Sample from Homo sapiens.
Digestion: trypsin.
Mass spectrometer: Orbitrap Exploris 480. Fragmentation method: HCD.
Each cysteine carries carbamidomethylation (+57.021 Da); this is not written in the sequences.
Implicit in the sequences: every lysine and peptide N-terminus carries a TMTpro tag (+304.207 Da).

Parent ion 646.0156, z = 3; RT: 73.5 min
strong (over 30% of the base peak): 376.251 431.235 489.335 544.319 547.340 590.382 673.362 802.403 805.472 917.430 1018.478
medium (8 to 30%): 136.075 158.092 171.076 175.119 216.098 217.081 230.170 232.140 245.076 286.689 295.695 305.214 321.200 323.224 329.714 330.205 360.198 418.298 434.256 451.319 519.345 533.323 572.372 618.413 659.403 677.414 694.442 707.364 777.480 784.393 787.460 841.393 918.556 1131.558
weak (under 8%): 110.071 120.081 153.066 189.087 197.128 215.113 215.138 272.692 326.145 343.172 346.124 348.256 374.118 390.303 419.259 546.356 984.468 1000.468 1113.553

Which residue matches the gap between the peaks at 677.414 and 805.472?
Difference 128.058, in line with glutamine (Q) (residue mass 128.059).

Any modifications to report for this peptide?
Negative.

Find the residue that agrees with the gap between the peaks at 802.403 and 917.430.
The spacing of 115.027 matches aspartate (D), whose residue mass is 115.027.

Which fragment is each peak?
175.119	y1 +R
232.140	y2 +G
360.198	y3 +Q
431.235	y4 +A
544.319	y5 +L
673.362	y6 +E
802.403	y7 +E
917.430	y8 +D
1018.478	y9 +T
1131.558	y10 +L
376.251	b1 +A
489.335	b2 +L
590.382	b3 +T
677.414	b4 +S
805.472	b5 +Q
918.556	b6 +L
158.092	y1-NH3
215.113	y2-NH3
343.172	y3-NH3
784.393	y7-H2O
1000.468	y9-H2O
1113.553	y10-H2O
572.372	b3-H2O
659.403	b4-H2O
787.460	b5-H2O
348.256	a1
777.480	a5
171.076	internal-TS-H2O
189.087	internal-TS
197.128	internal-LT-H2O
215.138	internal-LT
216.098	internal-SQ
217.081	internal-TD
245.076	internal-DE
346.124	internal-TDE
374.118	internal-DEE
305.214	tag ion

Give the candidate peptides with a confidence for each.
ALTSQLTDEELAQGR (confidence 0.99)

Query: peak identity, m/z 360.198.
At m/z 360.198 the ion is y3, which denotes the last 3 residues (QGR), charge 1+.

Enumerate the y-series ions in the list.
y1, y2, y3, y4, y5, y6, y7, y8, y9 and y10.

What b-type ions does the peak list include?
b1, b2, b3, b4, b5 and b6.

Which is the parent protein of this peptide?
NAD-dependent malic enzyme, mitochondrial (ME2, P23368), residues 497 to 511.